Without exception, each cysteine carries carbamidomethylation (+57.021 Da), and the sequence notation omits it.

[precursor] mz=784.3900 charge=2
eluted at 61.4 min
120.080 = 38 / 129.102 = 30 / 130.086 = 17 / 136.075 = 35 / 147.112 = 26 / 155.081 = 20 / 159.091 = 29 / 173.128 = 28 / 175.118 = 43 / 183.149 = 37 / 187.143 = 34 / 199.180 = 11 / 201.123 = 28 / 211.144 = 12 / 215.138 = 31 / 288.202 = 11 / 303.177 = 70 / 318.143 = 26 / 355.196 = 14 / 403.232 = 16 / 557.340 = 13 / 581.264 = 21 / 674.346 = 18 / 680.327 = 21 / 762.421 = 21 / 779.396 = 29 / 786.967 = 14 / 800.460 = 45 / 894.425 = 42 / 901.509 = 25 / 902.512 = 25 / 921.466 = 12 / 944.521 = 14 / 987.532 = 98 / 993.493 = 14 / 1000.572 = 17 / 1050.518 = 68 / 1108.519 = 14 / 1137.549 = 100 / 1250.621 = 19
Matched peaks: 175.118 = y1 +R, 303.177 = y2 +Q, 581.264 = y4 +YD, 680.327 = y5 +V, 779.396 = y6 +V, 894.425 = y7 +N[Deamidated], 993.493 = y8 +V, 1050.518 = y9 +G, 1137.549 = y10 +S, 1250.621 = y11 +L, 318.143 = b3 +YGP, 674.346 = b7, 155.081 = int(GP), 173.128 = int(LS-CO), 183.149 = int(PL-CO), 201.123 = int(LS), 211.144 = int(PL), 355.196 = int(GPLS), 136.075 = immonium Y
Best match: YGPLSGVN[Deamidated]VVYDQR, probability 99%
Error: -1.5 ppm
Share of listed intensity explained: 54%
From protein: Transformer-2 protein homolog alpha (TRA2A, Q13595)
Location: 142-155
Residues whose order the peaks leave open: Y1-P3, Y11-D12

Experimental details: Sample organism: Homo sapiens. Recorded for this sample: run type: fraction series; strain: HEK293; material: cells; dose: 1 mg peptide; fraction: 03. The proteins were cleaved with trypsin. Acquired with HCD fragmentation.